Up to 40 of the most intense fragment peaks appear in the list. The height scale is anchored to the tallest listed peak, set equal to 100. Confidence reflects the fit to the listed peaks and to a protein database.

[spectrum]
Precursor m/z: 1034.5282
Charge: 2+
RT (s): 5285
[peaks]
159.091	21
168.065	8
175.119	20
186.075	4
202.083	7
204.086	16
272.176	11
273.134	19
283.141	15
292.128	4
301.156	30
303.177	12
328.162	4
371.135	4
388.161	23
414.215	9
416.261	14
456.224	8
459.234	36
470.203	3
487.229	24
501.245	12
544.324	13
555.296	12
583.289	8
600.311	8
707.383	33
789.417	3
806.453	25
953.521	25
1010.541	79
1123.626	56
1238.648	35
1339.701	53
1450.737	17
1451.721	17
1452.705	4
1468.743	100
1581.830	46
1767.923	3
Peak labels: {"175.12": "y1 +R", "303.18": "y2 +Q", "416.26": "y3 +L", "544.32": "y4 +Q", "707.38": "y5 +Y", "806.45": "y6 +V", "953.52": "y7 +F", "1010.54": "y8 +G", "1123.63": "y9 +L", "1238.65": "y10 +D", "1339.70": "y11 +T", "1468.74": "y12 +E", "1581.83": "y13 +I", "487.23": "b4", "600.31": "b5 +I", "1450.74": "y12-H2O", "1451.72": "y12-NH3", "283.14": "b3-H2O", "470.20": "b4-NH3", "583.29": "b5-NH3", "459.23": "a4", "202.08": "internal-SN", "292.13": "internal-YQ", "388.16": "internal-SNW", "414.22": "internal-NWI", "501.25": "internal-SNWI", "159.09": "immonium W"}
Plausible peptides: {"VSNWIETDLGFVYQLQR": "confident"}
Elemental formula: C95H142N24O28
Precursor error: -0.3 ppm
Matched intensity: 85%
Taxon: Dreissena polymorpha
Measured neutral mass: 2067.042 Da
Order not fixed by the main ion series: V1-W4

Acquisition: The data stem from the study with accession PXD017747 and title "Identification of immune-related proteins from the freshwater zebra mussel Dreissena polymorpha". The specimen is from Dreissena polymorpha. Hemolymph centrifuged into hemocytes (Tri-reagent extraction) and plasma (acetone precipitation); short SDS-PAGE migration, single band, trypsin digestion; nanoLC C18 90 min gradient, Q Exactive HF data-dependent Top20, spectral counting. The digesting enzyme was trypsin. These spectra were measured on Q Exactive HF.